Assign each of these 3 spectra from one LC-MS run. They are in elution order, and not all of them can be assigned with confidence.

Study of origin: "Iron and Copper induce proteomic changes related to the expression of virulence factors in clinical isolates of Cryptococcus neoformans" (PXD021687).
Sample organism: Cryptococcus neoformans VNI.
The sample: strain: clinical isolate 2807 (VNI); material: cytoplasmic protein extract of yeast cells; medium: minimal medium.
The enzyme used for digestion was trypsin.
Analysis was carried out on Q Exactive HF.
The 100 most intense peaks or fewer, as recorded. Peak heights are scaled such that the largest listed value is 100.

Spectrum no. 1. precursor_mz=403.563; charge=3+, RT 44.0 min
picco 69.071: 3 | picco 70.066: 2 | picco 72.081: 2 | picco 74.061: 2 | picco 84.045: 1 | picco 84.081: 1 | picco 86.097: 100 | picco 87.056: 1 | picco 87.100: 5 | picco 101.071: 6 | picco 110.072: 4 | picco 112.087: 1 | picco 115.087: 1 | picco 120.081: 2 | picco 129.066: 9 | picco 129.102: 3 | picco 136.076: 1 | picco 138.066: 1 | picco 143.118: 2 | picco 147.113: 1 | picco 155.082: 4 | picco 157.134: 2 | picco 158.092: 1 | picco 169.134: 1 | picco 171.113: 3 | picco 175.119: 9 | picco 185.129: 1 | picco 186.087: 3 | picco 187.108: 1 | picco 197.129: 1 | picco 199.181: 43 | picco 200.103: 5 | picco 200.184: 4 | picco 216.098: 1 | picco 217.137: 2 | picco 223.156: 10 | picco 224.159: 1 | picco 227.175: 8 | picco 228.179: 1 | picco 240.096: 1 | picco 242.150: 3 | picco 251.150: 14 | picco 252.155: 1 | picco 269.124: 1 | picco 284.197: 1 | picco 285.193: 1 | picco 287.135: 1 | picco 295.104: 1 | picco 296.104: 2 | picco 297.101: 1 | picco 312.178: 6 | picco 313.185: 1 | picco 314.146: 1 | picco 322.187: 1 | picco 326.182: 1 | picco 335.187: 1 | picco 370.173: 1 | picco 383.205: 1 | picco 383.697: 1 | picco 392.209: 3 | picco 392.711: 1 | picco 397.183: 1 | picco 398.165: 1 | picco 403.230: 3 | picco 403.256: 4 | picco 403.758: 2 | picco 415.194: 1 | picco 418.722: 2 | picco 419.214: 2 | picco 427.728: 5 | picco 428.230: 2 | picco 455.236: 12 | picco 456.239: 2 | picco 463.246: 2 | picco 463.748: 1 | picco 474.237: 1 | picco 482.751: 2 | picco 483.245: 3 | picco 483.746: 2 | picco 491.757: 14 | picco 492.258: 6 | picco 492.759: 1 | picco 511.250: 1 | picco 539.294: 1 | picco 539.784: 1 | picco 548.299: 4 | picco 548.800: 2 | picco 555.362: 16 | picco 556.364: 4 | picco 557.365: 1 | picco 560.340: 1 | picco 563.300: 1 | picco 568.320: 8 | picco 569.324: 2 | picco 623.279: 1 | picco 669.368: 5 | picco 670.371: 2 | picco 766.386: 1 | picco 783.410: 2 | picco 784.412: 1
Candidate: IIGAANTLE(+14.02)HR
Confidence: highly likely, 90%
Modifications: methylation on E9; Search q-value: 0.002
Ions assigned:
74.061	imm T
86.097	imm L/I
87.056	imm N
87.100	imm L/I isotope
101.071	int(GA-CO)
110.072	imm H
112.087	imm R-NH3
129.066	int(GA)
143.118	int(IG-CO)
158.092	y1-NH3
171.113	int(IG)
175.119	y1
186.087	int(AN)
199.181	a2
200.103	int(GAA)
200.184	a2 isotope
216.098	int(NT)
227.175	b2
228.179	b2 isotope
242.150	int(IGA)
269.124	int(ANT-H2O)
284.197	b3
287.135	int(ANT)
312.178	y2
313.185	int(IGAA)
314.146	int(GAAN)
326.182	y5-H2O 2+
335.187	y5 2+
383.205	y6-H2O 2+
383.697	y6-NH3 2+
392.209	y6 2+
392.711	y6 2+ isotope
418.722	y7-H2O 2+
419.214	y7-NH3 2+
427.728	y7 2+
428.230	y7 2+ isotope
455.236	y3
456.239	y3 isotope
463.246	y8 2+
463.748	y8 2+ isotope
482.751	y9-H2O 2+
483.245	y9-NH3 2+
483.746	y9-NH3 2+ isotope
491.757	y9 2+
492.258	y9 2+ isotope
492.759	y9 2+ 2nd isotope
539.294	y10-H2O 2+
539.784	y10-NH3 2+
548.299	y10 2+
548.800	y10 2+ isotope
568.320	y4
569.324	y4 isotope
669.368	y5
670.371	y5 isotope
766.386	y6-NH3
783.410	y6
784.412	y6 isotope

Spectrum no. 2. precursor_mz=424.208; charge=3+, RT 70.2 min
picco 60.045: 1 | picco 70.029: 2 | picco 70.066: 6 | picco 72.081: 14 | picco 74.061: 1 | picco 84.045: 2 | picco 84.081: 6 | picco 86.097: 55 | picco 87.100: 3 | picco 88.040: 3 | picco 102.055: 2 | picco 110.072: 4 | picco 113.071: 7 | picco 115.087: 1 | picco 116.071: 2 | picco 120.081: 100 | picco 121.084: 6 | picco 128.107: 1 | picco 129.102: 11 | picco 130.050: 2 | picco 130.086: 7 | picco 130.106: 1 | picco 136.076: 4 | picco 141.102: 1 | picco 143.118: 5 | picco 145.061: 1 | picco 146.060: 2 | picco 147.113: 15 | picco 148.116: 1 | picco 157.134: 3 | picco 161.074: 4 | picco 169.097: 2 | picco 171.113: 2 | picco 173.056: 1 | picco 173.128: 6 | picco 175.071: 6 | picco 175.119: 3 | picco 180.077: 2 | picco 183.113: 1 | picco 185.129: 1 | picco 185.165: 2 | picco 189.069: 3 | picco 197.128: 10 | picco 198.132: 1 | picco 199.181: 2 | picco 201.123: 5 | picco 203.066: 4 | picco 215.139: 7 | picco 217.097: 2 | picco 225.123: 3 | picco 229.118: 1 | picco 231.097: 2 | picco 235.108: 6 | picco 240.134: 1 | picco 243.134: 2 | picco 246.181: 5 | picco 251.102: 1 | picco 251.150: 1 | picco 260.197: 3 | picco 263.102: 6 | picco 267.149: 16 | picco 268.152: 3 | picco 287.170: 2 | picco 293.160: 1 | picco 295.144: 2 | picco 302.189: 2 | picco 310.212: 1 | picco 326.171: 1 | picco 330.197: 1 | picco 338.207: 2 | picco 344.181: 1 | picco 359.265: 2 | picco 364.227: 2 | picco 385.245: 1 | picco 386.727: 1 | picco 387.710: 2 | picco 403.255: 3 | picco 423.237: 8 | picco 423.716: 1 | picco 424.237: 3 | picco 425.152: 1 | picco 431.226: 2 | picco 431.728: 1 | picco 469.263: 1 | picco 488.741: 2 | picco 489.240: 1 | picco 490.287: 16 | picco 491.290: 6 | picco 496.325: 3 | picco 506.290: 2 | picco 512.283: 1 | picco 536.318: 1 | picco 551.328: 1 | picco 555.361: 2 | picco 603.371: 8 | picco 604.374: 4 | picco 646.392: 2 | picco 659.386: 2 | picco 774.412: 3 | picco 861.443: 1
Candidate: FFDSN(+0.98)YHIVK
Confidence: almost certain, 98%
Modifications: deamidation on N5; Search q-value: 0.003
Ions assigned:
60.045	imm S
72.081	imm V
74.061	y1 2+
84.081	imm K-NH3
86.097	imm L/I
87.100	imm L/I isotope
88.040	imm D
110.072	imm H
120.081	imm F
121.084	imm F isotope
129.102	y1-H2O
130.086	y1-NH3
130.106	y1-H2O isotope
136.076	imm Y
147.113	y1
148.116	y1 isotope
175.071	int(DS-CO)
203.066	int(DS)
235.108	int(FD-CO)
246.181	y2
251.150	int(HI)
263.102	int(FD)
267.149	a2
268.152	a2 isotope
295.144	b2
330.197	y5 2+
359.265	y3
387.710	y6 2+
431.226	y7 2+
431.728	y7 2+ isotope
488.741	y8 2+
489.240	y8 2+ isotope
496.325	y4
659.386	y5
774.412	y6
861.443	y7

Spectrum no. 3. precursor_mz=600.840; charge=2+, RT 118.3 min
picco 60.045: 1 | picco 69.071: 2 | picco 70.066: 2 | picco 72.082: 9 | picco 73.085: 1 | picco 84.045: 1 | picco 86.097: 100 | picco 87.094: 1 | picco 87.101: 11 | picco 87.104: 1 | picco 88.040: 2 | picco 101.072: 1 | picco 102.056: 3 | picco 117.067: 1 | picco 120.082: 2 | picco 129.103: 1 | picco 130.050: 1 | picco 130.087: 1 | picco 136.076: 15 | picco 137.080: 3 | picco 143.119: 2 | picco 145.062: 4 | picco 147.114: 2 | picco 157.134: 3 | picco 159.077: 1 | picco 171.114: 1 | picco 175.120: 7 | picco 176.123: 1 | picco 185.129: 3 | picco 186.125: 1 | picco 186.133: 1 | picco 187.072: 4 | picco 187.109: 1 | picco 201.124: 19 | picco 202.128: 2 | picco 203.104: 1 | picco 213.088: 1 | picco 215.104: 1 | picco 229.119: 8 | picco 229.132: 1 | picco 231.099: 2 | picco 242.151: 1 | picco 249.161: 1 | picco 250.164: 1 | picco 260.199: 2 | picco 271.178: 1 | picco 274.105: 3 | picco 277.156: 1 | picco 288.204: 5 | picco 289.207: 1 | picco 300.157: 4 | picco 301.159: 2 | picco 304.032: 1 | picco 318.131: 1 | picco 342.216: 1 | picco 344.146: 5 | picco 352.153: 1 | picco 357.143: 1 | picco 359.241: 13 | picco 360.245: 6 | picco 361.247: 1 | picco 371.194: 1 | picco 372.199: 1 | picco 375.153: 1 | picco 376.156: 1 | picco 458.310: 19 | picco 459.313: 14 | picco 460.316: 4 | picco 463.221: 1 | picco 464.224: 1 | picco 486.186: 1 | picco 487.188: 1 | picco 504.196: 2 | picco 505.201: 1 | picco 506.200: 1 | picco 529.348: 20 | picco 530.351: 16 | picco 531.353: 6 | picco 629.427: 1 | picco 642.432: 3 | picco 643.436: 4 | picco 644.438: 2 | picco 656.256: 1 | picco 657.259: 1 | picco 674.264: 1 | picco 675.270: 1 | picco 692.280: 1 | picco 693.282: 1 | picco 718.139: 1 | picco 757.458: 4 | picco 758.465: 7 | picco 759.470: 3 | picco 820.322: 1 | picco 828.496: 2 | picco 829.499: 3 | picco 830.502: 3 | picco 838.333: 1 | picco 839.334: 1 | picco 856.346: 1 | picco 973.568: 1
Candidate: DLDVE(+14.02)ELIIK
Confidence: less likely, 20%
Competing matches: DLDVEE(+14.02)LIIK (less likely, 15%)
Ions assigned (best match):
72.082	imm V
73.085	imm V isotope
84.045	imm E-H2O
86.097	imm L/I
87.101	imm L/I isotope
88.040	a1
102.056	imm E
129.103	y1-H2O
130.087	y1-NH3
147.114	y1
187.109	int(DV-CO)
201.124	a2
202.128	a2 isotope
215.104	int(DV)
229.119	b2
260.199	y2
344.146	b3
758.465	y6
759.470	y6 isotope